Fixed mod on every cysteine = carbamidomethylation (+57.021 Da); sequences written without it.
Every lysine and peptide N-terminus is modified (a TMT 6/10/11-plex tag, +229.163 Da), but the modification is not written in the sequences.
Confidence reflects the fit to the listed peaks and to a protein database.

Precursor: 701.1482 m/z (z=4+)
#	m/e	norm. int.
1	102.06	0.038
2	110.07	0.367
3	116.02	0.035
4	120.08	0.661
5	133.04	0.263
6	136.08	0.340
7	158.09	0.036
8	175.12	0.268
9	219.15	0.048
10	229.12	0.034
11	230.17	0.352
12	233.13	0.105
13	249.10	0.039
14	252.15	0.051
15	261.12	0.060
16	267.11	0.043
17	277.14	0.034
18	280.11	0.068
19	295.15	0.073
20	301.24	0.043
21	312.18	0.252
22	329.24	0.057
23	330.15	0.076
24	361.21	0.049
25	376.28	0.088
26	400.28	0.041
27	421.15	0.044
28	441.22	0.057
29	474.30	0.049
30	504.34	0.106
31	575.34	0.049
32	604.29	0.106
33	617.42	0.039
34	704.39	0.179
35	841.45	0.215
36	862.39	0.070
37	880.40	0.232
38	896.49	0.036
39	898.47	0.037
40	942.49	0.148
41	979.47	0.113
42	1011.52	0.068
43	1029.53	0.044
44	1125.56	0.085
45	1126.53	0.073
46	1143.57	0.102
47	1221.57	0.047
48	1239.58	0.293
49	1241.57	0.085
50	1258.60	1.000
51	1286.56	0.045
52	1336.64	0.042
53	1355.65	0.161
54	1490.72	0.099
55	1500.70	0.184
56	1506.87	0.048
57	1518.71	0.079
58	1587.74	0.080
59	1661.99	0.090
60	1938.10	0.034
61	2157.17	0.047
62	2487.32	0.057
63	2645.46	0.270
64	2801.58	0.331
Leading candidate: VAVSDMKKDFESCLGAK
Confidence: highly likely, 90%
Alternative assignments: none close
Formula: C112[13C]16H213N25[15N]4O35S2
Precursor error: -0.1 ppm
Matched intensity: 26%
Bonds covered: 7 of 16
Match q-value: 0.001
Source protein: Cytoplasmic aconitate hydratase (ACO1, P21399)
Residues: 380-396
Observed mass: 2800.564 Da
Residues the ladder does not order: V3-D9, F10-E11, S12-C13, G15-A16
What each peak is:
- F immonium, 120.08
- cleaved tag, 230.17
- parent, 2801.58
- C(cam) immonium, 133.04
- y3, 504.34
- b9, 1661.99
- y1, 376.28
- b1, 329.24
- a1, 301.24
- b2, 400.28
- y4, 617.42
- E immonium, 102.06
- b11, 1938.10

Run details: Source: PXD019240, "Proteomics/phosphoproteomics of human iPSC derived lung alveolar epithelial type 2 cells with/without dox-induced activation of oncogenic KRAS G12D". In terms of species, the sample is from Homo sapiens. Experimental condition: strain: iPSC line with NKX2-1 GFP and SFTPC tdTomato reporters; material: iPSC-derived alveolar epithelial type 2 cells; genotype: doxycycline-inducible KRAS G12D in AAVS1; extract: whole proteome; tmt mix: doxycycline vs vehicle. enzyme=trypsin. Data were collected on Q Exactive HF-X. Note that fragments of known charge are reported as if singly charged.